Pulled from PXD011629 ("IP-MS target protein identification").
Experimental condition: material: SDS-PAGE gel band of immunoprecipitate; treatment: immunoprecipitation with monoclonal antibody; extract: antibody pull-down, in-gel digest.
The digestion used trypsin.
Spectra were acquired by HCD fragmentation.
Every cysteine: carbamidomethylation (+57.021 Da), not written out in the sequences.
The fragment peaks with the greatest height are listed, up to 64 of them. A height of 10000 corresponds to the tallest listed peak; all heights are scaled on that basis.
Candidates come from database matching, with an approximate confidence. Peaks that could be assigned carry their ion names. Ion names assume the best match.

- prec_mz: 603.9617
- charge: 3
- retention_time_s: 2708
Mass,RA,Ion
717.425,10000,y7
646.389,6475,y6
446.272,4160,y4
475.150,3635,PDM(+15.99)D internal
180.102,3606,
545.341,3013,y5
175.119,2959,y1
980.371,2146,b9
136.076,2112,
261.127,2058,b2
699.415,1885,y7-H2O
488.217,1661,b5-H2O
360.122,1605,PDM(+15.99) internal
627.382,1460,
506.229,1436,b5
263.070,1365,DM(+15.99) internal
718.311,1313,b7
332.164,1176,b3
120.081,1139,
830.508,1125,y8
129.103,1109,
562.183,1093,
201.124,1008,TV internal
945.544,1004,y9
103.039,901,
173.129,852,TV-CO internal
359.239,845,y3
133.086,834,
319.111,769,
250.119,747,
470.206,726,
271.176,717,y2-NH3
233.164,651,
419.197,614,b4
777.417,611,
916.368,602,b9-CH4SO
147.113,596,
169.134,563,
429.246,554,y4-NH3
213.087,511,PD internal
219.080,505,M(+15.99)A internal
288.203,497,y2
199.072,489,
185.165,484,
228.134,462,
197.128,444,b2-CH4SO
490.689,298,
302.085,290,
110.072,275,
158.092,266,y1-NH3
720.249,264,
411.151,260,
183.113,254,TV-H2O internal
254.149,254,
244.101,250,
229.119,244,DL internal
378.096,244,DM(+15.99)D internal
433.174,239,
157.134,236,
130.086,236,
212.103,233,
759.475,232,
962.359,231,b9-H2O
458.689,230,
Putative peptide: IM(+15.99)ASSPDM(+15.99)DLATVSALR, probability 0.99
Elemental formula: C74H128N20O28S2
Calculated mass: 1808.8648 Da
Error: -0.9 ppm
Bonds covered: 14 of 16
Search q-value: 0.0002
Protein: Pyrroline-5-carboxylate reductase 1, mitochondrial (PYCR1, P32322)
Location: 30-46
Measured neutral mass: 1808.863 Da
Residues the ladder does not order: I1-M2, P6-D7